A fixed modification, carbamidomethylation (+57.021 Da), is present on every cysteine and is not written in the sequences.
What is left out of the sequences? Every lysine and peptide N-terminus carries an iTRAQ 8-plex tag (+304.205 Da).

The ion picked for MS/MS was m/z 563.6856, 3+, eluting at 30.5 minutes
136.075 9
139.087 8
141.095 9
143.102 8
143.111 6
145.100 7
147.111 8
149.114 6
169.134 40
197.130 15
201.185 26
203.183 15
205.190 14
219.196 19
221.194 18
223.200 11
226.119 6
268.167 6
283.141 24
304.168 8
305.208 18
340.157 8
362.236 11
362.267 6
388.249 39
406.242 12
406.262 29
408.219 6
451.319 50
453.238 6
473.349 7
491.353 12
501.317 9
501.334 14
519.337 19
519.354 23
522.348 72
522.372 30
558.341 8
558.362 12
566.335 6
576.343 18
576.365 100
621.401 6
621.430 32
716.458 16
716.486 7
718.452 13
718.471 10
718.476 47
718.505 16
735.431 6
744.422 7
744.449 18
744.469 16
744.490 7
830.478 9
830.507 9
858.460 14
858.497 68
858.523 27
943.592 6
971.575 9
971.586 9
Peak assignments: internal PV-28 169.134, internal PV 197.130, internal GPA 226.119, internal LGP 268.167, internal PAN 283.141, b1 406.262, y1 451.319, a2 491.353, b2-18 501.334, b2 519.337, y2 522.348, b3-18 558.362, b3 576.365, y3 621.430, a5 716.458, y4 718.476, b5 744.449, a6 830.507, b6 858.497, a7 943.592, b7 971.586
Peptide: TLGPANLPVAK (very strong)
Formula: C63[13C]14H133N19[15N]2O20
Share of listed intensity explained: 53%
Bond coverage: 9 of 10
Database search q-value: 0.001
From protein: Angiotensin-converting enzyme (ACE, A0ABI7Z7Y4)
Protein's organism: Felis catus
Order taken from the database: P4-A5

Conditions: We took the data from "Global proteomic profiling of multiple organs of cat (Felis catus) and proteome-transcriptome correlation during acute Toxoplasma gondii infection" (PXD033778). Sample: Felis catus. Recorded for this sample: time: 7 days post-infection. Proteins were cut into peptides with trypsin. The mass spectrometer used for acquisition was TripleTOF 5600.